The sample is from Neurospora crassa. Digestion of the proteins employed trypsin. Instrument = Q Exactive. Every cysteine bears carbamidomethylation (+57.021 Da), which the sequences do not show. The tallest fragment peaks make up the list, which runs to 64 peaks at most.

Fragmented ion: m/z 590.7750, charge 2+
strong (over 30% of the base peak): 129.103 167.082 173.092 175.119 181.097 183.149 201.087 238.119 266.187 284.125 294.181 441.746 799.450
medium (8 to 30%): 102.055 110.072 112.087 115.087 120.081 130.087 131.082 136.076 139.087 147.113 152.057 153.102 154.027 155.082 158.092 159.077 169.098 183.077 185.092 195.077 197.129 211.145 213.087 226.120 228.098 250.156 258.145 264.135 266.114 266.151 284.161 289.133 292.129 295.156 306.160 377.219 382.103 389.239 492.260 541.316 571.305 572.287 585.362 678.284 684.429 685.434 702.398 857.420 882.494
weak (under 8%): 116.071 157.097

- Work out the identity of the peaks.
  175.12 y1
306.16 y2
492.26 y4
702.40 y6
799.45 y7
201.09 b2
382.10 b3
158.09 y1-NH3
289.13 y2-NH3
571.31 y5-H2O
572.29 y5-NH3
882.49 y8-H3PO4
441.75 y8-H3PO4(2+)
183.08 b2-H2O
284.13 b3-H3PO4
173.09 a2
266.15 int PSV-H2O
284.16 int PSV
102.06 E immonium
112.09 R-NH3 immonium

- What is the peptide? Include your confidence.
  AET[Phospho]PIPSVMR
Estimated confidence: confident, 99%